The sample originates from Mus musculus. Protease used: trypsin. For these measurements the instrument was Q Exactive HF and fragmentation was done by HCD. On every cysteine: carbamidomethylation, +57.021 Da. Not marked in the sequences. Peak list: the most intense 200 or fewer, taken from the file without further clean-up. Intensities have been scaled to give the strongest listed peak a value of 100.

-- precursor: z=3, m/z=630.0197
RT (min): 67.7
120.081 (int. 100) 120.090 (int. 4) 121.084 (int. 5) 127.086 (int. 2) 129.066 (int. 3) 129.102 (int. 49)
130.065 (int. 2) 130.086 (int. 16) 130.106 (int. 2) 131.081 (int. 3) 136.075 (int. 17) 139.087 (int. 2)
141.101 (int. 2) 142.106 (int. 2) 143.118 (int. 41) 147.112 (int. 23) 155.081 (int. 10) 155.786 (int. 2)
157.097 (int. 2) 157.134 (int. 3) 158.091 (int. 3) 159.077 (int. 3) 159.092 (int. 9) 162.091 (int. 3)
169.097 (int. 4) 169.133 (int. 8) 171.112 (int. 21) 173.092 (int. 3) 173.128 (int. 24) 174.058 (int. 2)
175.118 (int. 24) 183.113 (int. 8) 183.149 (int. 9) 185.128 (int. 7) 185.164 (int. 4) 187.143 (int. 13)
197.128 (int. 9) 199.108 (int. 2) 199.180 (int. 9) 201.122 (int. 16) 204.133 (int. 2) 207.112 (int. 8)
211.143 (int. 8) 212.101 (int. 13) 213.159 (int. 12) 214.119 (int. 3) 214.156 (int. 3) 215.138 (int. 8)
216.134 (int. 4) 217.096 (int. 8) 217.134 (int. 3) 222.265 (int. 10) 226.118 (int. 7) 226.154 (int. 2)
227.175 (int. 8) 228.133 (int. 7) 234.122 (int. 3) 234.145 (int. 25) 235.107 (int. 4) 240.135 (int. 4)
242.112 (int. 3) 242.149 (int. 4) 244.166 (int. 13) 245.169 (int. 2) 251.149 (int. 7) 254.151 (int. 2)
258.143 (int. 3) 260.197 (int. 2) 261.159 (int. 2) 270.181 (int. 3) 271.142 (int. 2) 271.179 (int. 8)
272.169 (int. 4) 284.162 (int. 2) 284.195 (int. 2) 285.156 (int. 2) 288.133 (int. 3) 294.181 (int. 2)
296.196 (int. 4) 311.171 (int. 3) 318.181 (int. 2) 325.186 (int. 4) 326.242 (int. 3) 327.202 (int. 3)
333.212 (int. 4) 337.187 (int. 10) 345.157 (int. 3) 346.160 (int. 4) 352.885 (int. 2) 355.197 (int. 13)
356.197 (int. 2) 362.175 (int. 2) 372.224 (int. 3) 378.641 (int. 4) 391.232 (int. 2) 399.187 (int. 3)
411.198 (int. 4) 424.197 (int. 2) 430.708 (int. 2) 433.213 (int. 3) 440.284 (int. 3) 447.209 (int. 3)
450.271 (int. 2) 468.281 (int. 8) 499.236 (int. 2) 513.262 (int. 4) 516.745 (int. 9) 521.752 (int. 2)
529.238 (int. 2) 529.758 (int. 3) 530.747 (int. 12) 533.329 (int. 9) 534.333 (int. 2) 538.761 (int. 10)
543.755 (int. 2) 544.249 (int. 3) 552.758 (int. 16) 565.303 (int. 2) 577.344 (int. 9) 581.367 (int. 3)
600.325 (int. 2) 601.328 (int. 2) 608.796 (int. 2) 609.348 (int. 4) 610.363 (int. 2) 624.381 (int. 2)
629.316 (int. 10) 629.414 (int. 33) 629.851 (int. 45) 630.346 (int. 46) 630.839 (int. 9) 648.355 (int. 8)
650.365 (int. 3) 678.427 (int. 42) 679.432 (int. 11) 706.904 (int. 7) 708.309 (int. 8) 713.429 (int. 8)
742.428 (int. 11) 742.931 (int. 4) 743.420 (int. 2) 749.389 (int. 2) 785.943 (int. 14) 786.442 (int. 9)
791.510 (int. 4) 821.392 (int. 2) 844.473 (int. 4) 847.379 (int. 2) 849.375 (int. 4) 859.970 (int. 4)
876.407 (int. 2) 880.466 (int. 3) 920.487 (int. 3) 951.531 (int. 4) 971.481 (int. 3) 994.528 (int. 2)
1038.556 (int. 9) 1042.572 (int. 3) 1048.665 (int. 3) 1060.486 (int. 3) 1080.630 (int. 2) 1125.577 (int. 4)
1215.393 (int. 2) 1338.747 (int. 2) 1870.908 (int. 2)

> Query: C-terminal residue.
Lysine, i.e. K.

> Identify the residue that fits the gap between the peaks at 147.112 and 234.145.
Spacing 87.033 -> serine (S), residue mass 87.032.

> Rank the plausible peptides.
GLFSAITRPTPVN[+0.9840]SLVSK
ID confidence: 99%

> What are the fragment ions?
imm F 120.081; imm F iso1 121.084; y(1)-H2O 129.102; y(1)-NH3 130.086; y(1)-H2O iso1 130.106; a(2) 143.118; y(1) 147.112; b(2) 171.112; y(4)-NH3²⁺ 215.138; y(2)-H2O 216.134; y(2) 234.145; b(3) 318.181; y(3) 333.212; internal PVN[+0.9840]S 399.187; y(5) 533.329; y(5) iso1 534.333; y(6) 648.355; y(12)²⁺ 650.365; y(13)²⁺ 706.904; y(14)²⁺ 742.428; y(14)²⁺ iso1 742.931; y(15)²⁺ 785.943; y(15)²⁺ iso1 786.442; y(8) 844.473; y(10) 1042.572

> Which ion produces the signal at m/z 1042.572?
m/z 1042.572 represents y(10), namely the last 10 residues (PTPVNSLVSK), charge 1+.

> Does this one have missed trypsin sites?
None were missed.

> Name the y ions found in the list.
y1, y2, y3, y5, y6, y8, y10, y12, y13, y14 and y15.

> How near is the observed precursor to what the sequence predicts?
Calculated m/z 630.0228 implies an error of -4.9 ppm.